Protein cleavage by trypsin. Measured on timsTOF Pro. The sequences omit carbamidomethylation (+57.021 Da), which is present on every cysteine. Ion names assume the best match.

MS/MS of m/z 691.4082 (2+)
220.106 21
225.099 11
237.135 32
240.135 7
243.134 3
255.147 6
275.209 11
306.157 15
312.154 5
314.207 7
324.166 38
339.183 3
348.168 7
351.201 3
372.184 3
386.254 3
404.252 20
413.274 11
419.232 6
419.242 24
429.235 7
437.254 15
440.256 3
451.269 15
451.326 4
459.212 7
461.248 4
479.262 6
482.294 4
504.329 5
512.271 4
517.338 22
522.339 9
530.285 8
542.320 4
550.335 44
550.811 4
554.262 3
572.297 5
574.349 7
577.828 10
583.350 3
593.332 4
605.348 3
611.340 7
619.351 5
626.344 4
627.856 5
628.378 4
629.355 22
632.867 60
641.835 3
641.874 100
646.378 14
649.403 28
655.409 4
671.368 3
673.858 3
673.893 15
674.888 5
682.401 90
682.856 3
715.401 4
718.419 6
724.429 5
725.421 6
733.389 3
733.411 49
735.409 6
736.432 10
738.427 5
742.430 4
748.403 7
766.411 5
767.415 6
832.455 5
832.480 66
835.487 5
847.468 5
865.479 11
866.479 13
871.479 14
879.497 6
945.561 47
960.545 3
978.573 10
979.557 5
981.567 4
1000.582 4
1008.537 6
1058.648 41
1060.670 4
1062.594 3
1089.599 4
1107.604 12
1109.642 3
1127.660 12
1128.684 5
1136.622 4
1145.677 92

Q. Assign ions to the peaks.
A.
- 275.209: y2 +KK
- 404.252: y3 +E
- 517.338: y4 +L
- 646.378: y5 +E
- 733.411: y6 +S
- 832.480: y7 +V
- 945.561: y8 +L
- 1058.648: y9 +L
- 1145.677: y10 +S
- 641.874: y11^2+ +H
- 237.135: b2 +VH
- 324.166: b3 +S
- 437.254: b4 +L
- 550.335: b5 +L
- 649.403: b6 +V
- 736.432: b7 +S
- 865.479: b8 +E
- 978.573: b9 +L
- 1107.604: b10 +E
- 629.355: y5-NH3
- 715.401: y6-H2O
- 1127.660: y10-H2O
- 632.867: y11-H2O^2+
- 306.157: b3-H2O
- 419.242: b4-H2O
- 718.419: b7-H2O
- 847.468: b8-H2O
- 960.545: b9-H2O
- 1089.599: b10-H2O
- 522.339: a5
- 682.401: parent-H2O^2+
- 225.099: internal HS
- 243.134: internal EL
- 314.207: internal SLL
- 413.274: internal SLLV
- 429.235: internal LVSE
- 451.269: internal HSLL
- 459.212: internal SELE

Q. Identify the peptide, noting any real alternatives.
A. VHSLLVSELEKK
Confidence: firm